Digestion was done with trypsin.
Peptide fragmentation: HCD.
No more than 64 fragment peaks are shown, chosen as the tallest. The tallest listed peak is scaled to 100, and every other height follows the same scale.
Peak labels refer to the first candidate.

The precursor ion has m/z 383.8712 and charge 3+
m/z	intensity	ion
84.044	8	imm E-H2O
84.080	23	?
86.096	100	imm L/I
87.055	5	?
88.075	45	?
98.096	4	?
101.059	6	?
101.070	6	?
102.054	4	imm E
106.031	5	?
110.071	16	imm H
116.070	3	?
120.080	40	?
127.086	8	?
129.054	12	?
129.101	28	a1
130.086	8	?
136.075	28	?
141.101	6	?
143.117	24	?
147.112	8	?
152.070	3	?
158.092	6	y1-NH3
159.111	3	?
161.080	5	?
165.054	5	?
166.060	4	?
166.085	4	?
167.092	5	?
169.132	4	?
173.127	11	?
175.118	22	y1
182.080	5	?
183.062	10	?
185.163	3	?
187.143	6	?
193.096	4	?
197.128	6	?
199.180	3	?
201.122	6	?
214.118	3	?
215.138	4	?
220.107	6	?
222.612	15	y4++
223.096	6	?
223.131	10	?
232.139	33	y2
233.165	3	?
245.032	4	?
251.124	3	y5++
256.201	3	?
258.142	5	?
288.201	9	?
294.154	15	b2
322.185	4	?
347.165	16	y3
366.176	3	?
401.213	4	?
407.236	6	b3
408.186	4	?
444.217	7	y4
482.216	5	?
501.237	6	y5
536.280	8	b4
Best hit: [Carbamidomethyl]-VHIEIGPDGR
Posterior probability: 0.60
Competing matches: VH[Carbamidomethyl]IEIGPDGR (prob. 0.15)